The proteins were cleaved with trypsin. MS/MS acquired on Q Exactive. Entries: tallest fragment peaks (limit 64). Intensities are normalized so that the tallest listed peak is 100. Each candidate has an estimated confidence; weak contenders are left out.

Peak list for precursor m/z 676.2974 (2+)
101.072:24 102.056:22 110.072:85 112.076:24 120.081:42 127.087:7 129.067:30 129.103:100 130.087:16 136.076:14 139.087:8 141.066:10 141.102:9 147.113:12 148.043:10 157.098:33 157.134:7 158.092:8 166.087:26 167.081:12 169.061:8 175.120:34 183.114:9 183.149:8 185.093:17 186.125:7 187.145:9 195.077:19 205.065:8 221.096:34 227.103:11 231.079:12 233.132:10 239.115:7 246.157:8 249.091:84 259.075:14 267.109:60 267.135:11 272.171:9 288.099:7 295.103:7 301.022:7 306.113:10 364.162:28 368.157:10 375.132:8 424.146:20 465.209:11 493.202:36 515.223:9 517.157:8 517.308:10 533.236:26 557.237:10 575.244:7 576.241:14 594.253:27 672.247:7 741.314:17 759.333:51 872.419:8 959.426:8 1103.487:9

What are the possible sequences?
  M[+15.9949]TGSSLPEHETF, 0.99

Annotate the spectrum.
110.07: imm H, 249.09: b2+, 759.33: y6+, 120.08: imm F, 221.10: a2+, 364.16: int PEH, 594.25: int PEHET, 166.09: y1+, 533.24: y4+, 102.06: imm E, 185.09: b2-CH4SO+, 231.08: b2-H2O+, 267.14: y2+, 306.11: b3+, 368.16: int HET, 515.22: y4-H2O+, 375.13: b4-H2O+, 872.42: y7+, 288.10: b3-H2O+

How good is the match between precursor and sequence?
The calculated value is m/z 676.2954, and the resulting error is +3.0 ppm.